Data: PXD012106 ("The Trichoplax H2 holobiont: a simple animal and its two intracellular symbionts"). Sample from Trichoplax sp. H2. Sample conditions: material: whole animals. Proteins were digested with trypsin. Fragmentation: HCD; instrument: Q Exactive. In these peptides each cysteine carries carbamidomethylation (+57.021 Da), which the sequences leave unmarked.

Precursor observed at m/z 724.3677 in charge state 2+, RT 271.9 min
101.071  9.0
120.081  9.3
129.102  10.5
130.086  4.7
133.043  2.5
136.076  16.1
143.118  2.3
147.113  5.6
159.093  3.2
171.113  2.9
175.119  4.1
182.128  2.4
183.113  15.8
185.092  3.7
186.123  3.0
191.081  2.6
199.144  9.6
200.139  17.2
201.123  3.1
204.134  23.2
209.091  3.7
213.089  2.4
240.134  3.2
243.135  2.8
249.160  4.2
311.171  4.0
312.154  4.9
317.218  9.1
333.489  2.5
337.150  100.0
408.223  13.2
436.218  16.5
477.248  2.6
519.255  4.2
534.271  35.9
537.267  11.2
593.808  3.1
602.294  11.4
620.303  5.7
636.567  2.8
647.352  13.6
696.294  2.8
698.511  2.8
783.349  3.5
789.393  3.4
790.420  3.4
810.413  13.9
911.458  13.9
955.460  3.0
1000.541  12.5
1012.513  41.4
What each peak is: imm(Q) = 101.071 | y1-18 = 129.102 | y1-17 = 130.086 | imm(C(cam)) = 133.043 | imm(Y) = 136.076 | internal IG-28 = 143.118 | y1 = 147.113 | internal IG = 171.113 | internal VT-18 = 183.113 | y2-18 = 186.123 | b2-18 = 191.081 | internal VT = 201.123 | y2 = 204.134 | b2 = 209.091 | y3 = 317.218 | b3 = 337.150 | a4 = 408.223 | b4 = 436.218 | y4 = 477.248 | b5-18 = 519.255 | y5 = 534.271 | b5 = 537.267 | b6-18 = 620.303 | y6 = 647.352 | y7 = 810.413 | y8 = 911.458 | y9 = 1012.513
Interpretation: (pyro)-QPQVTTYIGCIGK
Est. probability: 0.99
Mods: cyclisation to pyroglutamate on the N-terminus
Calculated mass: 1446.7177 Da
Matched intensity: 76%
Backbone bonds with an ion: 11 of 12
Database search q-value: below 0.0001